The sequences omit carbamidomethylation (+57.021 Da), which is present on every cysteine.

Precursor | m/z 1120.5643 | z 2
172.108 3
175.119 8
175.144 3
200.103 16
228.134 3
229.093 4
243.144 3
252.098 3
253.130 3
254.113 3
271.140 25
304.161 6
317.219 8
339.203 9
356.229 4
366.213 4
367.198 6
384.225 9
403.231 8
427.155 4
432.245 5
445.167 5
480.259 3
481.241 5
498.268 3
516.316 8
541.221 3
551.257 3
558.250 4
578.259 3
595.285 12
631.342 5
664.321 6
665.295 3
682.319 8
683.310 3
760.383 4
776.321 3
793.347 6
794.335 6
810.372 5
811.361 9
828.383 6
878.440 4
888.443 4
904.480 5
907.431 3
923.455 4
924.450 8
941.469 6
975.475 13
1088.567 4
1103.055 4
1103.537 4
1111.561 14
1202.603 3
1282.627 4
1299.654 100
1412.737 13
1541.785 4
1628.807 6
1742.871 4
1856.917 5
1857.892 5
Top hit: QAAINNSEIPNLSQEDIVER
How sure: very strong, 99%
Not ruled out: none in contention
Molecular formula: C93H154N28O36; Precursor mass error: +2.7 ppm; Matched intensity: 79%; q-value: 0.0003; From protein: Coatomer subunit epsilon-1 (At1g30630, Q9SA78); Measured neutral mass: 2239.114 Da; Peptide ends: one end was not made by the enzyme
Explained peaks: 1299.654 [y11] | 271.140 [b3] | 200.103 [b2] | 1111.561 [parent-H2O++] | 1412.737 [y12] | 975.475 [y8] | 595.285 [b6-NH3] | 384.225 [b4] | 811.361 [b8-NH3] | 403.231 [y3] | 516.316 [y4] | 175.119 [y1] | 924.450 [b9-NH3] | 682.319 [b7-NH3] | 828.383 [b8] | 367.198 [b4-NH3] | 304.161 [y2] | 941.469 [b9] | 1628.807 [y14] | 481.241 [b5-NH3] | 810.372 [b8-H2O] | 445.167 [int. NNSE] | 1856.917 [y16] | 631.342 [y5] | 366.213 [b4-H2O] | 760.383 [y6] | 229.093 [int. NN] | 888.443 [y7] | 923.455 [b9-H2O] | 1541.785 [y13] | 1282.627 [y11-NH3] | 1088.567 [y9] | 356.229 [a4] | 1742.871 [y15] | 1202.603 [y10] | 253.130 [b3-H2O] | 254.113 [b3-NH3] | 498.268 [b5] | 172.108 [a2] | 228.134 [int. IN] | 480.259 [b5-H2O] | 243.144 [a3]

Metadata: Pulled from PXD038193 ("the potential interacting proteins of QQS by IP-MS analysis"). Organism: Arabidopsis thaliana. Enzyme used for proteolysis: trypsin. Recorded with HCD fragmentation (instrument: LTQ).